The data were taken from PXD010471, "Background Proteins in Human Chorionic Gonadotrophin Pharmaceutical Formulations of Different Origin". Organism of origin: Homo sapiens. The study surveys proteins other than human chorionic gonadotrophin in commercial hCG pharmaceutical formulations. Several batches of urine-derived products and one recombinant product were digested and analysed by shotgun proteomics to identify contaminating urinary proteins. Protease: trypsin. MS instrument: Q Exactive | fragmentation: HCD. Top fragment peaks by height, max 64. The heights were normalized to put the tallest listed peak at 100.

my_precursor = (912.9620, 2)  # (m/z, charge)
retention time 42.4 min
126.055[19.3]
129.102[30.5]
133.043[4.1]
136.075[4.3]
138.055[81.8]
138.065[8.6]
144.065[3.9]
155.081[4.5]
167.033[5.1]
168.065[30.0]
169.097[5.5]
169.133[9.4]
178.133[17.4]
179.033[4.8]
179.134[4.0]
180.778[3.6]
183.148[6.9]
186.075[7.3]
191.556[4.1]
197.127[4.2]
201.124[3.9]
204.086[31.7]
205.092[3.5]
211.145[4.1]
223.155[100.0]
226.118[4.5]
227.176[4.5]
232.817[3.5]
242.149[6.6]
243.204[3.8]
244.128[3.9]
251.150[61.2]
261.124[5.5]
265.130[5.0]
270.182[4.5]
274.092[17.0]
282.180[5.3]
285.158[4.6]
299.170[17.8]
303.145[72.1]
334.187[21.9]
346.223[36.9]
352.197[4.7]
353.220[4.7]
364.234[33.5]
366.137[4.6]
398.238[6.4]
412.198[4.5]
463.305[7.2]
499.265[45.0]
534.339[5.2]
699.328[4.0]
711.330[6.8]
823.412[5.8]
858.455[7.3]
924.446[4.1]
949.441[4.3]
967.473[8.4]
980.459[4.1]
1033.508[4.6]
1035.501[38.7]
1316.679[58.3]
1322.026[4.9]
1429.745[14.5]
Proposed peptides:
1. HIIVAC(cam)EGSPYVPVHF [almost certain, 99%]
PTMs: carbamidomethylation on C6 | Cleavages seen: 8 of 15 | Protein match: Ribonuclease pancreatic (RNASE1, P07998) | Protein positions: 133-148 | Taxon: Homo sapiens | Neutral mass: 1823.909 Da | Specificity: one end was not made by the enzyme
Fragment assignments:
126.055[19.3] [unassigned]
129.102[30.5] [unassigned]
133.043[4.1] [imm. C(cam)]
136.075[4.3] [imm. Y]
138.055[81.8] [unassigned]
138.065[8.6] [unassigned]
144.065[3.9] [unassigned]
155.081[4.5] [unassigned]
167.033[5.1] [unassigned]
168.065[30.0] [unassigned]
169.097[5.5] [unassigned]
169.133[9.4] [int. VP-CO]
178.133[17.4] [unassigned]
179.033[4.8] [unassigned]
179.134[4.0] [unassigned]
180.778[3.6] [unassigned]
183.148[6.9] [unassigned]
186.075[7.3] [unassigned]
191.556[4.1] [unassigned]
197.127[4.2] [int. VP]
201.124[3.9] [unassigned]
204.086[31.7] [unassigned]
205.092[3.5] [unassigned]
211.145[4.1] [unassigned]
223.155[100.0] [a2]
226.118[4.5] [unassigned]
227.176[4.5] [int. II]
232.817[3.5] [unassigned]
242.149[6.6] [unassigned]
243.204[3.8] [unassigned]
244.128[3.9] [unassigned]
251.150[61.2] [b2]
261.124[5.5] [int. PY]
265.130[5.0] [unassigned]
270.182[4.5] [unassigned]
274.092[17.0] [unassigned]
282.180[5.3] [unassigned]
285.158[4.6] [unassigned]
299.170[17.8] [unassigned]
303.145[72.1] [y2]
334.187[21.9] [int. PVH]
346.223[36.9] [b3-H2O]
352.197[4.7] [unassigned]
353.220[4.7] [unassigned]
364.234[33.5] [b3]
366.137[4.6] [unassigned]
398.238[6.4] [unassigned]
412.198[4.5] [unassigned]
463.305[7.2] [b4]
499.265[45.0] [y4]
534.339[5.2] [b5]
699.328[4.0] [unassigned]
711.330[6.8] [unassigned]
823.412[5.8] [b7]
858.455[7.3] [y7]
924.446[4.1] [unassigned]
949.441[4.3] [unassigned]
967.473[8.4] [b9]
980.459[4.1] [unassigned]
1033.508[4.6] [unassigned]
1035.501[38.7] [unassigned]
1316.679[58.3] [unassigned]
1322.026[4.9] [unassigned]
1429.745[14.5] [unassigned]